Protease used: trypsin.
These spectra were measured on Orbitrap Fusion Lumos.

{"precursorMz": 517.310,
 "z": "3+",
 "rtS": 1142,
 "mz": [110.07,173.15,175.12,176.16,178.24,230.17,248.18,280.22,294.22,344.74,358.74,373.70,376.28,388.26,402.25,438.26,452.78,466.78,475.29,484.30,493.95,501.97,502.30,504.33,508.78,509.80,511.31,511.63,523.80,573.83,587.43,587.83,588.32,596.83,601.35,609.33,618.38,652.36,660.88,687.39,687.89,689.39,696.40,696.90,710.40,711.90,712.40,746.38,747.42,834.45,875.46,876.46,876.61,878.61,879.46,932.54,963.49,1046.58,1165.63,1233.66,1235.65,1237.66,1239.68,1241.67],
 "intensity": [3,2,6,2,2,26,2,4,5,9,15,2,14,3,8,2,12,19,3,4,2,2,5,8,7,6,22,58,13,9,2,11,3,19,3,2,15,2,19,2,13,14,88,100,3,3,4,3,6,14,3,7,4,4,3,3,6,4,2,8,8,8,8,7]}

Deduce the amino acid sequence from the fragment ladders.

The neutral mass of the precursor (m/z 517.310, 3+) is 1548.908 Da.

Here is the y series, read from the C-terminus and starting from water plus a proton (19.018):
y1 376.28: +357.26 = K(+229.16)
y2 504.33: +128.05 = Q
y3 618.38: +114.05 = N
y4 747.42: +129.04 = E
y5 834.45: +87.03 = S
y6 963.49: +129.04 = E
The gap from the last y ion to the whole peptide (MH+) is 586.43, which corresponds to K(+229.16) with the terminal +229.16

Starting from a proton (1.007), the b series reads from the N-terminus:
b1 587.43: +586.42 = K(+229.16) with the terminal +229.16
b? 932.54: +345.11 = an unassigned stretch
b? 1046.58: +114.04 = N
Mass difference, last b ion to MH+ minus H2O: 485.32 = a gap that could be K(+229.16) + Q

Matched to (+229.16)-K(+229.16)ESENQK(+229.16), 1548.908 Da calc.

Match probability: 0.99
What each peak is: 511.63 parent-NH3³⁺; 230.17 tag ion; 511.31 parent-H2O³⁺; 466.78 b4²⁺; 618.38 y3; 358.74 b2²⁺; 376.28 y1; 834.45 y5; 523.80 b5²⁺; 587.83 b6²⁺; 402.25 b3²⁺; 504.33 y2; 963.49 y6; 747.42 y4; 294.22 b1²⁺; 1046.58 b5; 932.54 b4; 601.35 y3-NH3; 587.43 b1